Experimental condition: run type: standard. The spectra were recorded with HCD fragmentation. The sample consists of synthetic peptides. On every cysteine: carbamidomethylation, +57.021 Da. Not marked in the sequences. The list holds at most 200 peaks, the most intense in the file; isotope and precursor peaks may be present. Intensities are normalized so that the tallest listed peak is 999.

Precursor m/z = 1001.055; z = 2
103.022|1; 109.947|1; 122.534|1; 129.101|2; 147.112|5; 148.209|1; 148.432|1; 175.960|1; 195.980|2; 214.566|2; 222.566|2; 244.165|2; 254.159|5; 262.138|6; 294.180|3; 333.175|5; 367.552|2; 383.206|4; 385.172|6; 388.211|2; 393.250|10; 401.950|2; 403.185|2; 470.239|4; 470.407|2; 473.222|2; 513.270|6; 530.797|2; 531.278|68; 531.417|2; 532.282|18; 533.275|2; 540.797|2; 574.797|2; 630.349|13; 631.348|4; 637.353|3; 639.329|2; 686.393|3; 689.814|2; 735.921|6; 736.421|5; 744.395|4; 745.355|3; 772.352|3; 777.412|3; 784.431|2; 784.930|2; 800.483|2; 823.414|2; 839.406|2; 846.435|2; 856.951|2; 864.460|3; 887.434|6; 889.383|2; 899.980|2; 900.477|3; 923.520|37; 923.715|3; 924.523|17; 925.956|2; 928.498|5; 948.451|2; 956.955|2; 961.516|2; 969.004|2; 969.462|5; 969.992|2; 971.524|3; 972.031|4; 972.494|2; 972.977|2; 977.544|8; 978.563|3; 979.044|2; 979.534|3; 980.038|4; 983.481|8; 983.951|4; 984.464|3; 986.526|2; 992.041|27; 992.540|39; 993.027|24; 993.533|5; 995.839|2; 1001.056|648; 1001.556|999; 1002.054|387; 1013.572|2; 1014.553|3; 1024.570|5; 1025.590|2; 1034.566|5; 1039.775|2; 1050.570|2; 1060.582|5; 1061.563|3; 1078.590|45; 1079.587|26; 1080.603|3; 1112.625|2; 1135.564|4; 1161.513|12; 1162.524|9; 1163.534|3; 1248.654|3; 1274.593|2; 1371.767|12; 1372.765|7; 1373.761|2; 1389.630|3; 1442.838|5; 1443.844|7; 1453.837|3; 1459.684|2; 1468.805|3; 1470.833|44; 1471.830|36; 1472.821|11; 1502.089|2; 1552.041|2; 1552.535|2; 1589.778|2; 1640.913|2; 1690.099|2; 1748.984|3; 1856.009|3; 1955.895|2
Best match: RPESPPSILTPPVVPTADK [0.99]
Modifications: none
Matched intensity: 91%
Bonds covered: 11 of 18
Peaks accounted for: 129.101 = y(1)-H2O | 147.112 = y(1) | 254.159 = b(2) | 262.138 = y(2) | 294.180 = PPV internal | 333.175 = y(3) | 383.206 = b(3) | 385.172 = PTAD internal | 393.250 = PPVV internal | 470.239 = b(4) | 513.270 = y(5)-H2O | 530.797 = b(10)-H2O^2 | 531.278 = y(5) | 532.282 = y(5) M+1 | 630.349 = y(6) | 631.348 = y(6) M+1 | 686.393 = b(13)^2 | 735.921 = b(14)^2 | 736.421 = b(14)^2 M+1 | 846.435 = b(8)-H2O | 864.460 = b(8) | 923.520 = y(9) | 924.523 = y(9) M+1 | 977.544 = b(9) | 992.041 = precursor-H2O^2 | 992.540 = precursor-NH3^2 | 1001.056 = precursor^2 | 1001.556 = precursor^2 M+1 | 1002.054 = precursor^2 M+2 | 1024.570 = y(10) | 1060.582 = b(10)-H2O | 1061.563 = b(10)-NH3 | 1078.590 = b(10) | 1079.587 = b(10) M+1 | 1371.767 = b(13) | 1372.765 = b(13) M+1 | 1373.761 = b(13) M+2 | 1442.838 = a(14) | 1443.844 = a(14) M+1 | 1470.833 = b(14) | 1471.830 = b(14) M+1 | 1472.821 = b(14) M+2